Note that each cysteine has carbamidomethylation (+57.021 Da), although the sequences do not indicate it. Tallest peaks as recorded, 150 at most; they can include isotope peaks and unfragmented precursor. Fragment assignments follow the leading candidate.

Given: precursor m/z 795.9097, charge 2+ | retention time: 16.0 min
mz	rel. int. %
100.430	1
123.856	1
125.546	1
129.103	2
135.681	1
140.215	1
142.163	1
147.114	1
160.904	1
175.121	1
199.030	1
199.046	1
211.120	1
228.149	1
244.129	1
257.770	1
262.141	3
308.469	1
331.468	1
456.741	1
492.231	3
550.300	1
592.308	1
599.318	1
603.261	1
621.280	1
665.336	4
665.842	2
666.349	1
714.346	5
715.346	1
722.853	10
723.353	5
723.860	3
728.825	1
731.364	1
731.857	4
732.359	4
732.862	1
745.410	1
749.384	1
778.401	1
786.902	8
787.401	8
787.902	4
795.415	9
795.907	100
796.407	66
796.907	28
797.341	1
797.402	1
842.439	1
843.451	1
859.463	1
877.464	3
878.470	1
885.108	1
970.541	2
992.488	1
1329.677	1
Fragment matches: y1-H2O 129.103 | y1 147.114 | b2-NH3 211.120 | b2 228.149 | y2-H2O 244.129 | y2 262.141 | y4 492.231 | b9++ 550.300 | b10-NH3++ 592.308 | b5 599.318 | y5-H2O 603.261 | y5 621.280 | b11++ 665.336 | b11++ 13C 665.842 | b11++ 13C2 666.349 | b6 714.346 | b6 13C 715.346 | b12++ 722.853 | b12++ 13C 723.353 | b12++ 13C2 723.860 | y6-H2O 731.364 | y6-NH3 732.359 | y6 749.384 | precursor-H2O++ 786.902 | precursor-H2O++ 13C 787.401 | precursor-H2O++ 13C2 787.902 | precursor++ 795.907 | precursor++ 13C 796.407 | precursor++ 13C2 796.907 | precursor++ 13C3 797.402 | b7 842.439 | y7-H2O 859.463 | y7 877.464 | y7 13C 878.470 | b8 970.541 | y8 992.488 | b11 1329.677
Possible peptides:
* ARIEEDKKETEDK | very high
Formula: C65H111N19O27
Mass error: +9.5 ppm
Intensity explained: 92%
Backbone bonds with an ion: 8 of 12
Taxon: Homo sapiens
Neutral mass: 1589.805 Da
Order taken from the database: A1-R2, I3-E5, T10-E11

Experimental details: Sample: Homo sapiens. The peptides result from digestion with trypsin. Peptide fragmentation: HCD.